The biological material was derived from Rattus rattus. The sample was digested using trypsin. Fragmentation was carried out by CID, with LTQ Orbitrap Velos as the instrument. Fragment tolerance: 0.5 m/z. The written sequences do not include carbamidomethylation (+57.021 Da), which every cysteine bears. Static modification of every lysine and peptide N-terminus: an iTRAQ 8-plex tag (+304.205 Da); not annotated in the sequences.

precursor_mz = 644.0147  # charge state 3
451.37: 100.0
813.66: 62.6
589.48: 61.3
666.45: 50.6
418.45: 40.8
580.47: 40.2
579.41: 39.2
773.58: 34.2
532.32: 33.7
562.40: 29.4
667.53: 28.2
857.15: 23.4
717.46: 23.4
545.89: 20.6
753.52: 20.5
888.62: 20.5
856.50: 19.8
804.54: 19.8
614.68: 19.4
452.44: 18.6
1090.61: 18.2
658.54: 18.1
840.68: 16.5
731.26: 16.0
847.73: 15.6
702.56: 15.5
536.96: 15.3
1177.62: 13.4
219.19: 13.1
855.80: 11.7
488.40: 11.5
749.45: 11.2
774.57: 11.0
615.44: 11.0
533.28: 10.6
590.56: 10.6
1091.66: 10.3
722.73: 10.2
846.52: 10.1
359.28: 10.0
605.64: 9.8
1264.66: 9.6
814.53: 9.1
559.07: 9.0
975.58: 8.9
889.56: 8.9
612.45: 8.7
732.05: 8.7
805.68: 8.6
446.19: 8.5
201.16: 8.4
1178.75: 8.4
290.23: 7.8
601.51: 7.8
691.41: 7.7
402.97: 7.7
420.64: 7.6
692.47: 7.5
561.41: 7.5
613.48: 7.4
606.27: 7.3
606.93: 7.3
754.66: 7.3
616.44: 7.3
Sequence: LNLGADSDSSSQK, 0.99
Modified residues: only the fixed ones
Formula: C66[13C]14H136N22[15N]2O30
Precursor mass error: -2.2 ppm
Matched intensity: 60%
Cleavages seen: 11 of 12
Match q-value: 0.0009
Measured neutral mass: 1929.022 Da
Order taken from the database: L3-G4
Fragment ions: 290.23 (y2++); 418.45 (b1+); 451.37 (y1+); 452.44 (y1+ isotope); 488.40 (b7++); 532.32 (b2+); 533.28 (b2+ isotope); 536.96 (b8-H2O++); 545.89 (b8++); 561.41 (y2-H2O+); 562.40 (y2-NH3+); 579.41 (y2+); 580.47 (b9-H2O++); 589.48 (b9++); 666.45 (y3+); 667.53 (y3+ isotope); 702.56 (b4+); 753.52 (y4+); 754.66 (y4+ isotope); 773.58 (b5+); 774.57 (b5+ isotope); 888.62 (b6+); 889.56 (b6+ isotope); 975.58 (b7+); 1090.61 (b8+); 1091.66 (b8+ isotope); 1177.62 (b9+); 1178.75 (b9+ isotope); 1264.66 (b10+)